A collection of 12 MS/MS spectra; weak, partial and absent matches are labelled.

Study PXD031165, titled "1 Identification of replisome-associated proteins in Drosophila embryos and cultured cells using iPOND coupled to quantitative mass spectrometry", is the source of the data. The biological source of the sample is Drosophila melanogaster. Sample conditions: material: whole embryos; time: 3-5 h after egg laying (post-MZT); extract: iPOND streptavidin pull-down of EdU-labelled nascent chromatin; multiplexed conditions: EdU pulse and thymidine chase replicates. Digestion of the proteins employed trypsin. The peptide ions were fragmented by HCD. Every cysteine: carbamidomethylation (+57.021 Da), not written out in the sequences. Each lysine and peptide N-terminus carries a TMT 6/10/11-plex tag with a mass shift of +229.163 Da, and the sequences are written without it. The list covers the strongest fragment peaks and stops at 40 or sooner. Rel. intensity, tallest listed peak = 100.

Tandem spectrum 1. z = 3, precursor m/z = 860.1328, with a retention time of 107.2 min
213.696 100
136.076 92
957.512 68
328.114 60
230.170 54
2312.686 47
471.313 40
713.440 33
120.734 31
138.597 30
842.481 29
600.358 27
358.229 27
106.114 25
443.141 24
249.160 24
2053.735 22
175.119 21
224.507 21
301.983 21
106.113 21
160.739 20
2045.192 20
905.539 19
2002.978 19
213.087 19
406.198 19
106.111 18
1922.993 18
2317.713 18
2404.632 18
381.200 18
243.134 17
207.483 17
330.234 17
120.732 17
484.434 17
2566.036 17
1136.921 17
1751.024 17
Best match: QIEIEDPDDYLLYLEVILR
How sure: 90%
Error: -0.6 ppm
Identified fragments: Y immonium (136.076), y1 (175.119), whole tag (230.170), internal-DPD (328.114), a1 (330.234), b1 (358.229), internal-YLE (406.198), internal-DPDD (443.141), b2 (471.313), b3 (600.358), b4 (713.440), b5 (842.481), y7 (905.539), b6 (957.512)

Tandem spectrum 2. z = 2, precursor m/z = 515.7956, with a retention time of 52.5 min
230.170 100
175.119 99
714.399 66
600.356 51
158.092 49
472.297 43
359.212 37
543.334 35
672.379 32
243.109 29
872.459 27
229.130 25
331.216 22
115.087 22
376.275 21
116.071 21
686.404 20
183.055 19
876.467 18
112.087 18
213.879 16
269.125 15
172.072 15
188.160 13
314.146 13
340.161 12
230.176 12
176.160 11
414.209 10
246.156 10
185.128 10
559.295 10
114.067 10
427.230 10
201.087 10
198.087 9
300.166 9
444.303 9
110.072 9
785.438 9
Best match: ELQANAR
How sure: 60%
Identified fragments: R-NH3 immonium (112.087), y1-NH3 (158.092), y1 (175.119), y2-NH3 (229.130), whole tag (230.170), y2 (246.156), internal-QAN (314.146), a1 (331.216), b1 (359.212), y4-NH3 (414.209), internal-LQAN (427.230), a2 (444.303), b2 (472.297), y5 (559.295), b3 (600.356), y6 (672.379), b5 (785.438)

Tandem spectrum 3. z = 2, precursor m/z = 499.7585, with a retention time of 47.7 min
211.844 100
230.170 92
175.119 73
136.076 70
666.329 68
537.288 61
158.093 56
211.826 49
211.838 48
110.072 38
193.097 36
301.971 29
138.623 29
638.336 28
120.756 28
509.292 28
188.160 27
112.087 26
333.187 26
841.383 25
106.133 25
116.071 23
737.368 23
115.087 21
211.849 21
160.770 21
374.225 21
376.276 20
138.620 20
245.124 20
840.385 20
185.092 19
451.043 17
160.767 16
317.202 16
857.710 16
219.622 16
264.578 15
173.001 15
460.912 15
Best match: SGYEASR
How sure: 80%
Identified fragments: R-NH3 immonium (112.087), Y immonium (136.076), y1-NH3 (158.093), y1 (175.119), whole tag (230.170), y2-NH3 (245.124), b1 (317.202), y3 (333.187), b2 (374.225), a3 (509.292), b3 (537.288), a4 (638.336), b4 (666.329), b5 (737.368)

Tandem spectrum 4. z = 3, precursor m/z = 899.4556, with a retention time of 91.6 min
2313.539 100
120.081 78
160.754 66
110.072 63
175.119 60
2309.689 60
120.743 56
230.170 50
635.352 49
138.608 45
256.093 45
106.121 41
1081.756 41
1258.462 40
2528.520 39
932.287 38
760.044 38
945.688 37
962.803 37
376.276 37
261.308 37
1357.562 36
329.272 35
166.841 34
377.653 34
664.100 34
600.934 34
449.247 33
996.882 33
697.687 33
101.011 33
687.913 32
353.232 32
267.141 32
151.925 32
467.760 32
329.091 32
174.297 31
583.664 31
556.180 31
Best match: no confident match

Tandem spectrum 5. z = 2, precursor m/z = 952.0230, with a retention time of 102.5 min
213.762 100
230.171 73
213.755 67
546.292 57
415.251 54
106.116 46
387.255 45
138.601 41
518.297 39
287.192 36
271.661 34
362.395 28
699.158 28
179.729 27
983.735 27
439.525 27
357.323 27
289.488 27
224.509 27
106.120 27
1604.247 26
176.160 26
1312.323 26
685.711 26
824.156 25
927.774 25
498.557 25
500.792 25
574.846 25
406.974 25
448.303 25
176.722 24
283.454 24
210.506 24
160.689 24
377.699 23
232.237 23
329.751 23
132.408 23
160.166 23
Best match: no confident match

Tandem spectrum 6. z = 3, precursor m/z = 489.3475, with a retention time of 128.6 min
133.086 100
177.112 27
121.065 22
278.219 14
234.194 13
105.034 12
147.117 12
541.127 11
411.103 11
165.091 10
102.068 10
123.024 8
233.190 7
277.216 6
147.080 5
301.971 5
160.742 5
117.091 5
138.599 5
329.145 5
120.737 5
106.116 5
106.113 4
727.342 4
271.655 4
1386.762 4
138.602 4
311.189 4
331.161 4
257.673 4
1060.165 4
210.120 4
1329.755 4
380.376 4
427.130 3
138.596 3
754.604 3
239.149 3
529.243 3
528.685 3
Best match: unknown

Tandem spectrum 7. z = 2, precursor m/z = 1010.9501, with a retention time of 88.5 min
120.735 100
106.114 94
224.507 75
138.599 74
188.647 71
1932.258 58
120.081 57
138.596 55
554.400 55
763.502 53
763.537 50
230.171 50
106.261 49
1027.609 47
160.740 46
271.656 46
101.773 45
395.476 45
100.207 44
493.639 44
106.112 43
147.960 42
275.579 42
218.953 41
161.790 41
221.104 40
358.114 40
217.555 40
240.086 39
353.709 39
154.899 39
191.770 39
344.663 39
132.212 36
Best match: none found

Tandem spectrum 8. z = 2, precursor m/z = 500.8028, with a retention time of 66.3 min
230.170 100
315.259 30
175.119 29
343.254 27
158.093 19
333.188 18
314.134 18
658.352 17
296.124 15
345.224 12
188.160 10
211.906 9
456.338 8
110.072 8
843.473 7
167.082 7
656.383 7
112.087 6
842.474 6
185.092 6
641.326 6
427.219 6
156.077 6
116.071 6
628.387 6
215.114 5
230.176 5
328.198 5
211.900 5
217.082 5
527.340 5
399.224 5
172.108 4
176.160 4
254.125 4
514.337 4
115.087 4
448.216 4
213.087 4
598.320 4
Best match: IPSELGR
How sure: 30%
Identified fragments: R-NH3 immonium (112.087), y1-NH3 (158.093), y1 (175.119), y2-NH3 (215.114), whole tag (230.170), internal-PSE-H2O (296.124), internal-PSE (314.134), a1 (315.259), y3-NH3 (328.198), b1 (343.254), y3 (345.224), internal-PSEL (427.219), b3 (527.340), a4 (628.387), y6-NH3 (641.326), b4 (656.383), y6 (658.352)

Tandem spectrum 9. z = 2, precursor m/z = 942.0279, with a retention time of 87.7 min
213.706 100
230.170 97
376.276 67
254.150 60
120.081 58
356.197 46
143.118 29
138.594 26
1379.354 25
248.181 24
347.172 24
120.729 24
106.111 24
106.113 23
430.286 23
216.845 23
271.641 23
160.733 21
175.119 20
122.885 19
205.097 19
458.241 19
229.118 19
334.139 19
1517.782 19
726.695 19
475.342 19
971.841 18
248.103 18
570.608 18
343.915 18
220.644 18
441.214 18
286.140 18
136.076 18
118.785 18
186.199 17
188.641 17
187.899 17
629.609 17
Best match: no reliable match

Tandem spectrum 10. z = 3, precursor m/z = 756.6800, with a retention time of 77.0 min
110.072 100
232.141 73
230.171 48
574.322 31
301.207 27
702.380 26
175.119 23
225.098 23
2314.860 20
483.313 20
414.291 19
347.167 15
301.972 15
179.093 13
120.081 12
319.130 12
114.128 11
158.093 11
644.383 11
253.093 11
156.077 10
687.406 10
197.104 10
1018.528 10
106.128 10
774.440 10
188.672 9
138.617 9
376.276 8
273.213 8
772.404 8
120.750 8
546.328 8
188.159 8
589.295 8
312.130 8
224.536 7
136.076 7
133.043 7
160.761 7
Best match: unknown

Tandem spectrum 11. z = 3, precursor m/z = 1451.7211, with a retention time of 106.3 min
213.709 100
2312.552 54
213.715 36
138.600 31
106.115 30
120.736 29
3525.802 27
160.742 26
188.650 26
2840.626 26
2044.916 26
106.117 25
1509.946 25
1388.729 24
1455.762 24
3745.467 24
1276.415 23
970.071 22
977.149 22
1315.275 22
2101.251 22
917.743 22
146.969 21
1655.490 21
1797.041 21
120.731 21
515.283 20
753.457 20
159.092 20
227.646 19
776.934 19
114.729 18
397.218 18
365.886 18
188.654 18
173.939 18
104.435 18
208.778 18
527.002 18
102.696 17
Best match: unknown

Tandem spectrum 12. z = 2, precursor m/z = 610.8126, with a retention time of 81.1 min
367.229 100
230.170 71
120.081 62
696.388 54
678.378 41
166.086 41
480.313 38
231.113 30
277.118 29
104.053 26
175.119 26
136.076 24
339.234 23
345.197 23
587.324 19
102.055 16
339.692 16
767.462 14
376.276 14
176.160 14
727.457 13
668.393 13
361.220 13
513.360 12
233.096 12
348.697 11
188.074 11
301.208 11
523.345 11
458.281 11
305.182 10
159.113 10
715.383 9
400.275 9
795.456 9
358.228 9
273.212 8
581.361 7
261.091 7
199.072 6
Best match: HLESVMEF
How sure: 65%
Identified fragments: E immonium (102.055), M immonium (104.053), F immonium (120.081), y1 (166.086), whole tag (230.170), internal-ME-CO (233.096), internal-ME (261.091), y2-H2O (277.118), a1 (339.234), b4-H2O^2 (339.692), b4^2 (348.697), b1 (367.229), b2 (480.313), a3 (581.361), a4 (668.393), b4-H2O (678.378), b4 (696.388), a5 (767.462), b5 (795.456)